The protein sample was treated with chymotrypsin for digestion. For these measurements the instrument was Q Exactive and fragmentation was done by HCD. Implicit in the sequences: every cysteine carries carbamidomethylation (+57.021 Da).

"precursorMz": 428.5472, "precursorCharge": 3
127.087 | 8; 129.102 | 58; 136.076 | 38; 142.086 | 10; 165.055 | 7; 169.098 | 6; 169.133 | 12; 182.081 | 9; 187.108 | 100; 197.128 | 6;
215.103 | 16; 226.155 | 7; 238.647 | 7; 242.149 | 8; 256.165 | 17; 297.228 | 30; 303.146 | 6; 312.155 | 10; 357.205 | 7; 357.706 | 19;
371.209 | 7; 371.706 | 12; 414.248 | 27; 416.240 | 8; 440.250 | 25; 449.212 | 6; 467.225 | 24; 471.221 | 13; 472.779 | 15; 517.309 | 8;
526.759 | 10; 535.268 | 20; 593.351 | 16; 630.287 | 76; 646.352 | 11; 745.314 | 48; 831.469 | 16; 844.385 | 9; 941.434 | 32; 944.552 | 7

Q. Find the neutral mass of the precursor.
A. First m/z − 1.00728, then × 3: 1282.620 Da.

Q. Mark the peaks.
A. y1 = 182.081, y3 = 467.225, y4 = 630.287, y5 = 745.314, y6 = 844.385, y7 = 941.434, y7²⁺ = 471.221, y8²⁺ = 535.268, b2 = 215.103, b4 = 440.250, y3-H2O = 449.212, y8-NH3²⁺ = 526.759, a2 = 187.108, PV-CO internal = 169.133, PV internal = 197.128, KP internal = 226.155, PVD internal = 312.155, imm(Y) = 136.076

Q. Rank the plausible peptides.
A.
1. DVKPVDYREY	99%

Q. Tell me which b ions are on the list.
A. b2 and b4.

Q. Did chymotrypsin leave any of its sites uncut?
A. 1, namely after Y7.

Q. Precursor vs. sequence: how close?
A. The m/z should be 428.5471 in theory, so the error is +0.3 ppm.

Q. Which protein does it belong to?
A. Replication protein A 70 kDa DNA-binding subunit (RPA1, P27694), residues 593 to 602.